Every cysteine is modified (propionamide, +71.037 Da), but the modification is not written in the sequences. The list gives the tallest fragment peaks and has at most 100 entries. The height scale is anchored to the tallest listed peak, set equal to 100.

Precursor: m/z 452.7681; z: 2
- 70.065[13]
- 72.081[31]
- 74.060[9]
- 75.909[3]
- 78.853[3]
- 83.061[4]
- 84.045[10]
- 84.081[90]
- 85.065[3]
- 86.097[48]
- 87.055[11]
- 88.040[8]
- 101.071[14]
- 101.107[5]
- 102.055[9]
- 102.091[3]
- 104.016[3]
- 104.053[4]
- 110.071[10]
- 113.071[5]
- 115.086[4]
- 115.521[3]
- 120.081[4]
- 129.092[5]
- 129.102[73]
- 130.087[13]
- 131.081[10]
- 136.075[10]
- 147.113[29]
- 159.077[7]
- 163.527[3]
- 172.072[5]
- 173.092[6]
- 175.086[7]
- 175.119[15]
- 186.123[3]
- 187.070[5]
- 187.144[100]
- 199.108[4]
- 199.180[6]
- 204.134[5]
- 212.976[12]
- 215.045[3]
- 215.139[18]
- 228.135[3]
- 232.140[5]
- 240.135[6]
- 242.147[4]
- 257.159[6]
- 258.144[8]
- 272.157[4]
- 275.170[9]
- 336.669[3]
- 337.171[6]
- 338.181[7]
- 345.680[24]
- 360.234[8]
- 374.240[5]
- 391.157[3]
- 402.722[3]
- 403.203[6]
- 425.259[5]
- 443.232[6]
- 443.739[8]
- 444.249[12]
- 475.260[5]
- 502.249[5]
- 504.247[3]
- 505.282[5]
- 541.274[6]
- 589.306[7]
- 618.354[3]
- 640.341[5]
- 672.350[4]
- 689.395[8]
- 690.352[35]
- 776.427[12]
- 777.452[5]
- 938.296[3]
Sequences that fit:
- KSAIMVQK (0.99)
Modifications: none
Mass error: +0.5 ppm
Bonds covered: 7 of 7
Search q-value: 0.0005
Neutral mass: 903.522 Da
Residues the ladder does not order: none
Interpreted peaks: 72.081 is immonium V, 84.045 is immonium Q-NH3, 84.081 is immonium K-NH3, 86.097 is immonium L/I, 101.071 is immonium Q, 101.107 is a_1, 104.053 is immonium M, 129.102 is y_1-H2O, 130.087 is y_1-NH3, 147.113 is y_1, 199.108 is b_2-NH3, 257.159 is y_2-H2O, 258.144 is y_2-NH3, 272.157 is internal SAI, 275.170 is y_2, 374.240 is y_3, 444.249 is prec-NH3^2, 505.282 is y_4, 618.354 is y_5, 689.395 is y_6, 776.427 is y_7

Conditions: Sample species: Bos taurus. The sample: strain: German Holstein; material: kidney cortex and medulla; medium: total mixed ration, 15% crude protein. Protein cleavage by trypsin. The measurements were made on Q Exactive HF.